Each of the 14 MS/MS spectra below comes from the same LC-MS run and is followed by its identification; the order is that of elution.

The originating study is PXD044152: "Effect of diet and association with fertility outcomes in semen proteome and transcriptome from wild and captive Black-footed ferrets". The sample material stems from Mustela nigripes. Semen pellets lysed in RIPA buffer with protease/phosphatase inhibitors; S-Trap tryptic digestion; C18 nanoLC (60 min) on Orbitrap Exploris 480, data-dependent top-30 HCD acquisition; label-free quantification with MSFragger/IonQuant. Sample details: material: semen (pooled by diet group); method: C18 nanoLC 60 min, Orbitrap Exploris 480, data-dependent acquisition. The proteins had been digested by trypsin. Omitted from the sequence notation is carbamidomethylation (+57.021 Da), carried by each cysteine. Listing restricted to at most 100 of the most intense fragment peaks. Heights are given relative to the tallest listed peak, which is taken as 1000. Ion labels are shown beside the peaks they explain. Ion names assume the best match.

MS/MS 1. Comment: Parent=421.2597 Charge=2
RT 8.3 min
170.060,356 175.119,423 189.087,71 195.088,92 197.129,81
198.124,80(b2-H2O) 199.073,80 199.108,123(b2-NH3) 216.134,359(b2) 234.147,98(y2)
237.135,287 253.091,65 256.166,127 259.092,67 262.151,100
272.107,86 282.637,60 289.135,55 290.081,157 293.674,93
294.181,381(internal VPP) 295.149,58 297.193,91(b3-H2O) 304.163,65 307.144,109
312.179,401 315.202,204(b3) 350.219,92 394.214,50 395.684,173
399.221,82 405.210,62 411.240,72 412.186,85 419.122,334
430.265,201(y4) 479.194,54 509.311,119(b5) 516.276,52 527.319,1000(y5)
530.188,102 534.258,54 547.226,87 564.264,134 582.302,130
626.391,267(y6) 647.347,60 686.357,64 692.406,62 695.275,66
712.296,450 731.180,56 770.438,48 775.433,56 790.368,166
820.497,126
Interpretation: SKVPPVSK, 0.99
PTMs: none
Mass error: -2.4 ppm
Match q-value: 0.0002
Order taken from the database: S1-K2, S7-K8

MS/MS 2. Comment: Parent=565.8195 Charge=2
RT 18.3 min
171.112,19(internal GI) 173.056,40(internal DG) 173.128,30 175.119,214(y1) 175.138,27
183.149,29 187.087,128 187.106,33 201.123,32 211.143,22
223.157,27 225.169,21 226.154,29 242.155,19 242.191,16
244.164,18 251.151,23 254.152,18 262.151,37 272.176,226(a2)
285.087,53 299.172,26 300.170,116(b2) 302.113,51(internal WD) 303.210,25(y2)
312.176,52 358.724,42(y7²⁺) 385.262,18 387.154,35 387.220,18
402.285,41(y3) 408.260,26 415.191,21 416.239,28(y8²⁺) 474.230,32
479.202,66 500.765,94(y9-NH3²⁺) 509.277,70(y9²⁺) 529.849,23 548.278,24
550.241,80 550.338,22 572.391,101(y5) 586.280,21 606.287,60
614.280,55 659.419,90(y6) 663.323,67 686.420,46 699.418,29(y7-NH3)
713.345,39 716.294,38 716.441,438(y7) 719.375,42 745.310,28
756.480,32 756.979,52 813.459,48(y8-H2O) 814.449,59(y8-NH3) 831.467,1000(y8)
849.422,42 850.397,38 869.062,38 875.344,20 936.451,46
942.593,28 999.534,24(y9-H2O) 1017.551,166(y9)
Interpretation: LWDGSGIVKR, 0.99
PTMs: none
Mass error: +0.0 ppm
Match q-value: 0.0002
Order taken from the database: G6-I7

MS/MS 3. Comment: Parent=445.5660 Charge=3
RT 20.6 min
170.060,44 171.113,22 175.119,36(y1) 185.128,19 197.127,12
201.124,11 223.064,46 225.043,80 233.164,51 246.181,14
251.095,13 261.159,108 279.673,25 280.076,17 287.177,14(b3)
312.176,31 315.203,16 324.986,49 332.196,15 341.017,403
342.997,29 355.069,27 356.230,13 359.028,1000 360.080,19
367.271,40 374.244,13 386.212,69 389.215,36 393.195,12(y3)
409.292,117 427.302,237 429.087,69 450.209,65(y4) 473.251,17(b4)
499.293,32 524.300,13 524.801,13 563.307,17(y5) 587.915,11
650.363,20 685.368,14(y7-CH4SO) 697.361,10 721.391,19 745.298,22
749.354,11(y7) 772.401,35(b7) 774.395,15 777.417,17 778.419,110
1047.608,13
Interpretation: KTGWIGELGAM[Oxidation]R, 0.90
PTMs: oxidation on M11
Mass error: -3.8 ppm
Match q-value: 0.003
Order taken from the database: K1-G3, G6-E7, A10-M11

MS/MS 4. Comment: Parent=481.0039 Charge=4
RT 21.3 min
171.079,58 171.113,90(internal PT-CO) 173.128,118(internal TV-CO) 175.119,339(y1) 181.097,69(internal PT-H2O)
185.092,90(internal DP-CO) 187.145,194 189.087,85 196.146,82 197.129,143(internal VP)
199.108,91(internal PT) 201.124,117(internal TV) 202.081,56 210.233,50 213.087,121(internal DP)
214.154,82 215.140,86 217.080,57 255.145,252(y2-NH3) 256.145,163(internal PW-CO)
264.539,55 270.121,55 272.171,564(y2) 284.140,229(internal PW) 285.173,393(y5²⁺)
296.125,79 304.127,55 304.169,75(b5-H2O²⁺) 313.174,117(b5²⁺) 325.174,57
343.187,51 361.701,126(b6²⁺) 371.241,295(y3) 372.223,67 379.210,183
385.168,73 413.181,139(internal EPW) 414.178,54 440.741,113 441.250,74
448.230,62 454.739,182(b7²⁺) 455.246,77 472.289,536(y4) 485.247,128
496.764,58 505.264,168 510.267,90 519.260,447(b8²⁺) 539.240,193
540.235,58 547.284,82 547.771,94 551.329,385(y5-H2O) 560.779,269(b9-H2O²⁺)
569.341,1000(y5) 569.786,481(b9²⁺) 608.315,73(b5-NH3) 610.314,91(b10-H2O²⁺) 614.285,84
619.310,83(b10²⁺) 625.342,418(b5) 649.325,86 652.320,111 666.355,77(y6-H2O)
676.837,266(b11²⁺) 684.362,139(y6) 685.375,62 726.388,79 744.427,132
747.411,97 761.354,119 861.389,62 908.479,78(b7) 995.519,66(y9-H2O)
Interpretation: KRNPEPWETVDPTVPR, 0.99
PTMs: none
Mass error: +0.6 ppm
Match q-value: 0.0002
Order taken from the database: K1-E5

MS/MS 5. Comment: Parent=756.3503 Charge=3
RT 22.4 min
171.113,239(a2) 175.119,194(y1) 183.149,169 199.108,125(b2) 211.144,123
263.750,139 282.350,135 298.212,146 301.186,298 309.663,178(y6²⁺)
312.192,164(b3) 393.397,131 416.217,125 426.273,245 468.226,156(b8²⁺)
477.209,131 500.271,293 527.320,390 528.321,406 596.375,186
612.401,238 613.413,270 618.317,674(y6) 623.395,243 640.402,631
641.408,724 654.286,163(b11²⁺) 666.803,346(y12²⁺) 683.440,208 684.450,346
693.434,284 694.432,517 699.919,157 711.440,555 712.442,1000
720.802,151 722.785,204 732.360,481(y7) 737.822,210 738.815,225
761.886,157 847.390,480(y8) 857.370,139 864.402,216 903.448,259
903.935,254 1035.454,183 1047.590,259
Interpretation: TPLLDEHEEENLDNPTSGTR, 0.90
PTMs: none
Mass error: -2.6 ppm
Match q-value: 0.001
Order taken from the database: T1-P2, L4-E8, E9-N11, P15-T19

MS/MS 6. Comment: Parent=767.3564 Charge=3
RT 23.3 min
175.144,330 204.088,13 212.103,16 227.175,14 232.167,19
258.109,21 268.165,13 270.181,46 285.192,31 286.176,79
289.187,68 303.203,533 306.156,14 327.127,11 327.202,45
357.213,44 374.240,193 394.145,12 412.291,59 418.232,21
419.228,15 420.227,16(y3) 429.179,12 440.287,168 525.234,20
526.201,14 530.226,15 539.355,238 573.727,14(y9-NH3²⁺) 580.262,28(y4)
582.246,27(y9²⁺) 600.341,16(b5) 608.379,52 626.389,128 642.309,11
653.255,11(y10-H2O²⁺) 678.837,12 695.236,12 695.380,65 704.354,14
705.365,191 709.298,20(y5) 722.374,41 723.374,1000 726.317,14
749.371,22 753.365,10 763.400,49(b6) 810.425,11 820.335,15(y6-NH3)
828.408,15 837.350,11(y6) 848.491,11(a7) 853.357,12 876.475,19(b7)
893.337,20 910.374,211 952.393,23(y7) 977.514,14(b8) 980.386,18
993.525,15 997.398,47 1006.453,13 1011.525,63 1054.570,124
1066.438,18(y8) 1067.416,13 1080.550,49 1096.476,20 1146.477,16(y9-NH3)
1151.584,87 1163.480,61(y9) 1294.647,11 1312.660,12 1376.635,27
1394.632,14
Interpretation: KTEIQYLTCPNDQECCLK, 0.90
PTMs: only the fixed ones
Mass error: +8.3 ppm
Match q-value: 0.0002
Order taken from the database: K1-Q5, C16-K18

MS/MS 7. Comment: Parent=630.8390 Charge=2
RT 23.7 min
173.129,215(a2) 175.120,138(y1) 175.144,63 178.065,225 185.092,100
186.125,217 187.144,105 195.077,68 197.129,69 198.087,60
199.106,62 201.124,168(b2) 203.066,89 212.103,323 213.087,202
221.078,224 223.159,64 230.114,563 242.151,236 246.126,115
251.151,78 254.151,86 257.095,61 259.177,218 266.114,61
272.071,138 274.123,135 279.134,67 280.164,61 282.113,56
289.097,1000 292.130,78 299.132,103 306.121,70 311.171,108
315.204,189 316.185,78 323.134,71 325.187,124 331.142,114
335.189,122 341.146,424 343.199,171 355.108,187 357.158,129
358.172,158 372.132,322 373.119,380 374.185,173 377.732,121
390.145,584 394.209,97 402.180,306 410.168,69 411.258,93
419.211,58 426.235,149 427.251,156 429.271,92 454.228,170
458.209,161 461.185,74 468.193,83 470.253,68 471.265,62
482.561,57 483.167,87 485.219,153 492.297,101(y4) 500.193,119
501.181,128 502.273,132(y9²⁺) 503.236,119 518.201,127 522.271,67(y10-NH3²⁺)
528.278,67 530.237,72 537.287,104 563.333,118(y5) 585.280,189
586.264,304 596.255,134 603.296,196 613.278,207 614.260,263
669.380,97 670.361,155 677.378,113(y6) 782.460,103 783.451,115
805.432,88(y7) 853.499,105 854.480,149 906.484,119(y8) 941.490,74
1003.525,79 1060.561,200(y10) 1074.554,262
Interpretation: SLGPTQNAGIFR, 0.90
PTMs: none
Mass error: +1.0 ppm
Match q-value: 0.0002
Order taken from the database: S1-L2, G9-F11

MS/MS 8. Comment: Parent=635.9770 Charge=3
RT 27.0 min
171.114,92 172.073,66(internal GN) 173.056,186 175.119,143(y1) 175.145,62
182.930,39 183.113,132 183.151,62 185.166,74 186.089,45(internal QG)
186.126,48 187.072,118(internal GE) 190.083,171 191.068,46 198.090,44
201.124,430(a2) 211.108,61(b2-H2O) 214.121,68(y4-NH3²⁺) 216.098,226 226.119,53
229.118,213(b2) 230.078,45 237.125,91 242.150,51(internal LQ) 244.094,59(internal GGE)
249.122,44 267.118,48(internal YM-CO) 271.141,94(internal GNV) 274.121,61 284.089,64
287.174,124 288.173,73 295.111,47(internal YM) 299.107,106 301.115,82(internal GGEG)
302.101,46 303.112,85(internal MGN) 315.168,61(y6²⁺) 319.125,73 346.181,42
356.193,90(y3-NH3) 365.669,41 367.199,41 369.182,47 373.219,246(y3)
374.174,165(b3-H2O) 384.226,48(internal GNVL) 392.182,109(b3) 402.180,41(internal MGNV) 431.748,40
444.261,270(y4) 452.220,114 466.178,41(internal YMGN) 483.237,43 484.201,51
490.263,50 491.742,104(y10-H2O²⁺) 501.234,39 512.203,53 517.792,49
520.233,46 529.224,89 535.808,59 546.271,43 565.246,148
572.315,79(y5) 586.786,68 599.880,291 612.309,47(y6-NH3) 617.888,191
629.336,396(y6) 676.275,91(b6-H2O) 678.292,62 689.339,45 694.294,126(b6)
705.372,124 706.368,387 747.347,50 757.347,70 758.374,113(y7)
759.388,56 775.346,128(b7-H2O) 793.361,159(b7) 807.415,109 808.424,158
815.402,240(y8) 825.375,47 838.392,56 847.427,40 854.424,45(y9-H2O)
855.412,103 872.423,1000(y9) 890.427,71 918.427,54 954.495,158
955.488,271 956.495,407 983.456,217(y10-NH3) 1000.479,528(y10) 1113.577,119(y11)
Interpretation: EVYMGNVLQGGEGQAPTR, 0.99
PTMs: none
Mass error: +2.2 ppm
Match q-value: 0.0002
Order taken from the database: E1-V2, M4-N6, P16-T17

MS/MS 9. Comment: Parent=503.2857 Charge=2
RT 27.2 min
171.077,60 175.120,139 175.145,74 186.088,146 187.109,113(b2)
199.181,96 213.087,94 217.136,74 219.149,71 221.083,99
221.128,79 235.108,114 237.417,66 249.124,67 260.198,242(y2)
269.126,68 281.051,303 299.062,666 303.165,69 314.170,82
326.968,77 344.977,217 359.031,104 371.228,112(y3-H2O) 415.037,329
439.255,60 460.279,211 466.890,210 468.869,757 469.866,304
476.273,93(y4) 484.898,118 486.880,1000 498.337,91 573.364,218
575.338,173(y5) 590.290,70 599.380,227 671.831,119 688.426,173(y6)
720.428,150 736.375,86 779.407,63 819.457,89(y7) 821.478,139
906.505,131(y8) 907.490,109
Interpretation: VSMLVSELK, 0.90
PTMs: none
Mass error: -0.8 ppm
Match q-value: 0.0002
Order taken from the database: S6-E7, L8-K9
Probable second peptide in the scan: ANTFIAELK (2+), giving b2 186.088, y4 460.279, y5 573.364, y6 720.428, y7 821.478

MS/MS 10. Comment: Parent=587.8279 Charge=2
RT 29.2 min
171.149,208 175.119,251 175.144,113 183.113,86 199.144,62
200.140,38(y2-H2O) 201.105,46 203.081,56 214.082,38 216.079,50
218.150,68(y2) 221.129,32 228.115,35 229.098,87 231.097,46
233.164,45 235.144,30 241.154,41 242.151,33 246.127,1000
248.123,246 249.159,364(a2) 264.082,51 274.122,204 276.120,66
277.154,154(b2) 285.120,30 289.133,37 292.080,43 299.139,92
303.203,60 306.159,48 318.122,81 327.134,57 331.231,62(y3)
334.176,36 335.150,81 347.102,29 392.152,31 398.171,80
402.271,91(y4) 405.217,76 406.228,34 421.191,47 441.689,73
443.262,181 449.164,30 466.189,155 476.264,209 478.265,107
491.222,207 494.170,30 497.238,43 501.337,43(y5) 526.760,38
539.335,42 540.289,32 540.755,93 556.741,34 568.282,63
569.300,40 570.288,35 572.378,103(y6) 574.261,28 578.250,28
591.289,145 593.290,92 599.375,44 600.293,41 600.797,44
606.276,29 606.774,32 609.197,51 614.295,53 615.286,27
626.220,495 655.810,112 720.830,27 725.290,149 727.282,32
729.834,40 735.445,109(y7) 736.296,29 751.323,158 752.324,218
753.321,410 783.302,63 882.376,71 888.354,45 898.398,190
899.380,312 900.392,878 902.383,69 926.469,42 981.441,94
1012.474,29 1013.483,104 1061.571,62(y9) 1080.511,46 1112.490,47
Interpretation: IYYYAVAIAK, 0.90
PTMs: none
Mass error: -1.8 ppm
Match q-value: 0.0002
Order taken from the database: A9-K10
Probable second peptide in the scan: VVDDSHRGDVFTEYVCMCR (4+), giving y1 175.119, b2 199.144, y2 335.150, y3 466.189, y4 626.220, y5 725.290, y6 888.354, b9 981.441, b10 1080.511

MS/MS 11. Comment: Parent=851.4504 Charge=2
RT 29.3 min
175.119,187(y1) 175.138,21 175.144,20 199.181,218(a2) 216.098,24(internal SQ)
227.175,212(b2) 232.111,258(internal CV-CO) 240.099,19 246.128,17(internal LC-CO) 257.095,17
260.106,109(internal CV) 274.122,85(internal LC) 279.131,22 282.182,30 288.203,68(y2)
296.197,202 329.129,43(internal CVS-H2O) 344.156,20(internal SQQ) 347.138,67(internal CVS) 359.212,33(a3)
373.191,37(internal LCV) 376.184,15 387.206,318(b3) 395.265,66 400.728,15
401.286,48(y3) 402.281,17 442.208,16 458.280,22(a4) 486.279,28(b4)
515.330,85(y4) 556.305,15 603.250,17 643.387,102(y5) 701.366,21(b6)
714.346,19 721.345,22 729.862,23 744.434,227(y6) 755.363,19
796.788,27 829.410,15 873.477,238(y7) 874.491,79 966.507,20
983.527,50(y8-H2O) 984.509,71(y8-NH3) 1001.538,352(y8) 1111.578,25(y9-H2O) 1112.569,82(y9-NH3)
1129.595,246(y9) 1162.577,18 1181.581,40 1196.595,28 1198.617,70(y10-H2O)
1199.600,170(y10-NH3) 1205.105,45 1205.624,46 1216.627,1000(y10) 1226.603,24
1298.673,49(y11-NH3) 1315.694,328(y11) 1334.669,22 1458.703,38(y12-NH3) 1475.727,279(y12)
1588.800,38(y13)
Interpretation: ILCVSQQETQNLIR, 0.99
PTMs: only the fixed ones
Mass error: -1.0 ppm
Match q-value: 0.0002
Order taken from the database: none

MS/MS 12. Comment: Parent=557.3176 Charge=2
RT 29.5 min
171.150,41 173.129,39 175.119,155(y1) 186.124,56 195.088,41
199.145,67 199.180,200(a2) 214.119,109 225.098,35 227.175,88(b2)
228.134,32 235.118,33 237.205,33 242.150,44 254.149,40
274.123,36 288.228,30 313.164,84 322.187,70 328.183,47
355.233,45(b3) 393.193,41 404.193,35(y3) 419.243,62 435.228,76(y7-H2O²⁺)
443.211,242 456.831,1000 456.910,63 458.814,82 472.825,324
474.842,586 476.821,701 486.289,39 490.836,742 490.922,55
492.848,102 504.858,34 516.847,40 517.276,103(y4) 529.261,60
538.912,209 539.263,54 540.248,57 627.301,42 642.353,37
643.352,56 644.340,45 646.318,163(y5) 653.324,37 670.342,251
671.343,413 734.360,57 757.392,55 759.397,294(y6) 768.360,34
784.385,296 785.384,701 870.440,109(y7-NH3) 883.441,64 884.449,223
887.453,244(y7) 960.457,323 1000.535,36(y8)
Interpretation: LLQLELNDR, 0.99
PTMs: none
Mass error: +1.5 ppm
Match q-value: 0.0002
Order taken from the database: N7-D8

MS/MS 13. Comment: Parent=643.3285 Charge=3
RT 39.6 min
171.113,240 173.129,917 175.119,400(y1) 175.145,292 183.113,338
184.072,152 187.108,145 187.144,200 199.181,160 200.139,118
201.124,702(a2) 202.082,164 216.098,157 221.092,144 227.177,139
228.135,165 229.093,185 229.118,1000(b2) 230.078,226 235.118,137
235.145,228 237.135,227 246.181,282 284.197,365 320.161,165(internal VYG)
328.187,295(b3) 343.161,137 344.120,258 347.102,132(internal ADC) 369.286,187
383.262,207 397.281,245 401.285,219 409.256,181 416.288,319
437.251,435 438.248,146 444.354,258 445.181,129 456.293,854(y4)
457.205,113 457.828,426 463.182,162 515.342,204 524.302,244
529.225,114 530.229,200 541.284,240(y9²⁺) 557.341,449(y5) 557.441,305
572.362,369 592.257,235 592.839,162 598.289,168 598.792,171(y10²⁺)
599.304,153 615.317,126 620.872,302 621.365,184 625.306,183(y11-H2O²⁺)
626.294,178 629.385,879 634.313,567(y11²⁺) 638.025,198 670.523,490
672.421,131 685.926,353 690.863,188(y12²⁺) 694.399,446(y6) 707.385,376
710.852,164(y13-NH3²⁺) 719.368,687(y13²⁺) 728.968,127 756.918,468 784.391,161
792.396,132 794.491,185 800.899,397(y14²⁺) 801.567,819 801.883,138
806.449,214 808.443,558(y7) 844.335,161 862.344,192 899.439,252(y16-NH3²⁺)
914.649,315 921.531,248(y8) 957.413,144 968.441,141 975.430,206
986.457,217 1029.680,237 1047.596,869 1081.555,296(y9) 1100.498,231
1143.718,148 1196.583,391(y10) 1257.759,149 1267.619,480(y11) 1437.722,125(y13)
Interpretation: LDVYGIADCLNHTPALR, 0.99
PTMs: only the fixed ones
Mass error: +0.8 ppm
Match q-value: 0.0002
Order taken from the database: L1-D2, P14-L16

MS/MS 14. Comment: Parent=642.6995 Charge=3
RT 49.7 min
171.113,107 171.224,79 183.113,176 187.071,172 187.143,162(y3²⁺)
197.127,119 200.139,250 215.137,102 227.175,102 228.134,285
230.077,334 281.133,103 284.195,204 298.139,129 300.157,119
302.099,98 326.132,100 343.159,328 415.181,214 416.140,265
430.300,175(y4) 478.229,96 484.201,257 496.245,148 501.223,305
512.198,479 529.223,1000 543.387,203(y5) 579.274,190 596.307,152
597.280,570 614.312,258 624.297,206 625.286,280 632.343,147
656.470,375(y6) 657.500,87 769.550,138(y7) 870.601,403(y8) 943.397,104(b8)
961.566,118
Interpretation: ALQEEQDEITLLLGLIK, 0.90
PTMs: none
Mass error: +2.4 ppm
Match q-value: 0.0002
Order taken from the database: A1-E8, L15-K17